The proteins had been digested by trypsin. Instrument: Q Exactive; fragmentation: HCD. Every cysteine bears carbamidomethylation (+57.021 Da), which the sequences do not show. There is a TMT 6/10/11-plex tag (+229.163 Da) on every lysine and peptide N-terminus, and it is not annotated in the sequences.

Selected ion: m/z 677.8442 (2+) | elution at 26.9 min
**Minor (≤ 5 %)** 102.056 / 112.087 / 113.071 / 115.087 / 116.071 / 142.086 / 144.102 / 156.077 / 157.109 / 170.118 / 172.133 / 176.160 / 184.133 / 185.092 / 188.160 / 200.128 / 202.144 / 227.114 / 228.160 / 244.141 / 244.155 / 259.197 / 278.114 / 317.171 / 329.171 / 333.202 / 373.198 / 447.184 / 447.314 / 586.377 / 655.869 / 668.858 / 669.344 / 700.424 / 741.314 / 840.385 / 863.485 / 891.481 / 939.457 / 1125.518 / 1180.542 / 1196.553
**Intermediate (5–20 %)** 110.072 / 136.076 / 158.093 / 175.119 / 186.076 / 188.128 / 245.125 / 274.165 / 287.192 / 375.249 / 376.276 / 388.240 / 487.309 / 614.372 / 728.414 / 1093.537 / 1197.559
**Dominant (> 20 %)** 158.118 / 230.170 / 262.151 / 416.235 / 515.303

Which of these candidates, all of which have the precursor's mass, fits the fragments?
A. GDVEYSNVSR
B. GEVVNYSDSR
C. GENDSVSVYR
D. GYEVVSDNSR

B

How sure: high
Peaks accounted for: 175.119 y1; 262.151 y2; 741.314 y6; 840.385 y7; 939.457 y8; 287.192 b1; 416.235 b2; 515.303 b3; 614.372 b4; 728.414 b5; 891.481 b6; 1093.537 b8; 157.109 y1-18; 158.093 y1-17; 244.141 y2-18; 245.125 y2-17; 447.184 y4-17; 259.197 a1; 388.240 a2; 487.309 a3; 586.377 a4; 700.424 a5; 863.485 a6; 278.114 internal NY; 102.056 immonium E; 112.087 immonium R-17; 136.076 immonium Y; 230.170 whole tag